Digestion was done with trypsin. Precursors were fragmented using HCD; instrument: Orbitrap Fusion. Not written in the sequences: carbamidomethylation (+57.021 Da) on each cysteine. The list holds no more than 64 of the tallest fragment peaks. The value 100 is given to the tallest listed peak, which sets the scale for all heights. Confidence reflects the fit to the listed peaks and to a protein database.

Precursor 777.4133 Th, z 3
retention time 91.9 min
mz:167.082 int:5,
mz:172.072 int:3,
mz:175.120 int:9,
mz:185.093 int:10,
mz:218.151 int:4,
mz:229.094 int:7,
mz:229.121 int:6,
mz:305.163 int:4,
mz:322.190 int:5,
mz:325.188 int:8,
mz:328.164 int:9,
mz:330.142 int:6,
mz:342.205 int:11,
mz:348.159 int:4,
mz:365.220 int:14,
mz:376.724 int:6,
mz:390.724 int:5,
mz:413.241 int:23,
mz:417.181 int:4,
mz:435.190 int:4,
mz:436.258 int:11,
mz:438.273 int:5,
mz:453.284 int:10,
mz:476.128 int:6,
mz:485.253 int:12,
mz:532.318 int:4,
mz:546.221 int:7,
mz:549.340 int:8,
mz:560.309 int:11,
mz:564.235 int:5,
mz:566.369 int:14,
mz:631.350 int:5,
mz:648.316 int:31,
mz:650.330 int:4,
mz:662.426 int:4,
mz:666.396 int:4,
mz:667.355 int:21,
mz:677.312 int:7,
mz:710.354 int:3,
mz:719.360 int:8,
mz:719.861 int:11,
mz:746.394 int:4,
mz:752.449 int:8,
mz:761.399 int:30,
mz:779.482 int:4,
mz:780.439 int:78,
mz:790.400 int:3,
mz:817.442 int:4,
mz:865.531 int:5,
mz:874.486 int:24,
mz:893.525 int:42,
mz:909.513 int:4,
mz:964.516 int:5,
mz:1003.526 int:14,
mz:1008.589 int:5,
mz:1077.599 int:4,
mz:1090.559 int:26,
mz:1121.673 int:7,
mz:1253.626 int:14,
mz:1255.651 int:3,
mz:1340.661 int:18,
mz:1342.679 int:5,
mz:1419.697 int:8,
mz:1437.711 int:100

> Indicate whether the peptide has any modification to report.
The answer is no.

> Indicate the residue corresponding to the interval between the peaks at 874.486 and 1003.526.
A gap of 129.040 fits glutamate (E), residue mass 129.043.

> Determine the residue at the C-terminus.
The residue is arginine (R).

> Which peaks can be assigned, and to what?
y1 +R = 175.120; y2 +F = 322.190; y3 +Y = 485.253; y4 +Y = 648.316; y5 +I = 761.399; y6 +L = 874.486; y7 +E = 1003.526; y8 +S = 1090.559; y9 +Y = 1253.626; y10 +S = 1340.661; y11 +P = 1437.711; y11++ = 719.360; b2 +NG = 172.072; b3 +G = 229.094; b4 +V = 328.164; b7 +KPN = 667.355; b8 +I = 780.439; b8++ = 390.724; b9 +I = 893.525; y2-NH3 = 305.163; y11-H2O = 1419.697; y11-H2O++ = 710.354; b7-NH3 = 650.330; a8 = 752.449; a9 = 865.531; internal-PS-H2O = 167.082; internal-PS = 185.093; internal-PNI = 325.188; internal-PSY = 348.159; internal-PSYS = 435.190; internal-PNII = 438.273; internal-KPNI = 453.284; internal-PSYSE = 564.235; y11++ M+1 = 719.861

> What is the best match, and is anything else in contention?
NGGVKPNIIPSYSELIYYFR - confident

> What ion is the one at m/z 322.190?
m/z 322.190 is assigned as y2, that is, the last 2 residues (FR), charge 1+.